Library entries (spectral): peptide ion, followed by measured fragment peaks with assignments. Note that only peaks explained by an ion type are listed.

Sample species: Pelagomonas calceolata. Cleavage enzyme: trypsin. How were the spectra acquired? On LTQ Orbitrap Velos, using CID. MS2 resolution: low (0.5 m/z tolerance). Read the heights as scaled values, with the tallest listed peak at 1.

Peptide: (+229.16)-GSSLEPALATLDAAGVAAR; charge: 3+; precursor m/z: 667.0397
246.1 [0.12] = y2
317.2 [0.25] = y3
416.3 [0.17] = y4
436.4 [0.20] = b7^2
473.3 [0.82] = y5
474.3 [0.17] = y5 iso1
492.9 [0.40] = b8^2
528.8 [0.56] = b9^2
544.4 [0.31] = y6
556.0 [0.11] = y12-18^2
570.0 [0.49] = b10-18^2
579.0 [0.30] = b10^2
615.4 [0.17] = y7
626.7 [0.90] = b11-18^2
635.6 [0.12] = b11^2
640.1 [0.24] = y14-18^2
684.0 [0.07] = b12-18^2
693.1 [0.19] = b12^2
703.5 [0.45] = b5
704.4 [0.09] = b5 iso1
728.7 [0.77] = b13^2
730.4 [0.54] = y8
731.4 [0.15] = y8 iso1
755.2 [0.08] = b14-18^2
764.2 [1.00] = b14^2
792.4 [0.34] = b15^2
842.3 [0.84] = b16^2
871.5 [0.19] = b7
877.9 [0.78] = b17^2
913.5 [0.19] = b18^2
944.6 [0.12] = y10
984.6 [0.15] = b8
997.6 [0.11] = y11-18
1055.6 [0.10] = b9
Assignment confidence: 99%

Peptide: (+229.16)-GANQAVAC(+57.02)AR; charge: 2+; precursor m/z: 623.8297
472.3 [0.34] = b3
576.3 [0.45] = y5
600.4 [0.34] = b4
647.3 [0.31] = y6
671.4 [1.00] = b5
672.4 [0.43] = b5 iso1
770.5 [0.92] = b6
771.5 [0.37] = b6 iso1
841.5 [0.49] = b7
842.6 [0.29] = b7 iso1
889.4 [0.28] = y8
1072.7 [0.32] = b9
Assignment confidence: 99%

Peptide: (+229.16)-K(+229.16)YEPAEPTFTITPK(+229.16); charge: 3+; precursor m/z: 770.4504
376.2 [0.32] = y1 or b2^2
440.3 [0.32] = b3^2
473.3 [0.90] = y2
474.3 [0.26] = y2 iso1
574.5 [0.83] = y3
575.3 [0.24] = y3 iso1
589.1 [1.00] = b6^2
679.0 [0.37] = b8-18^2
687.7 [0.92] = y4 or b8^2
788.5 [0.30] = y5
919.3 [0.60] = b12^2
1176.7 [0.43] = b6
1177.7 [0.28] = b6 iso1
Assignment confidence: 99%

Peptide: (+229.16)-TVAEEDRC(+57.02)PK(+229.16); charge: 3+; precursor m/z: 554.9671
331.2 [0.08] = b1
376.3 [0.19] = y1
395.4 [0.89] = y4^2
430.3 [0.11] = b2
452.8 [1.00] = y5^2
473.3 [0.69] = y2
474.3 [0.15] = y2 iso1
515.8 [0.26] = b7^2
517.3 [0.36] = y6^2
582.0 [0.11] = y7^2
595.8 [0.08] = b8^2
602.4 [0.06] = a4
617.3 [0.13] = y8^2
630.4 [0.34] = b4
631.4 [0.13] = b4 iso1
633.4 [0.19] = y3
634.4 [0.08] = y3 iso1
667.1 [0.23] = y9^2
759.4 [0.36] = b5
760.4 [0.13] = b5 iso1
874.5 [0.25] = b6
875.5 [0.09] = b6 iso1
Assignment confidence: 99%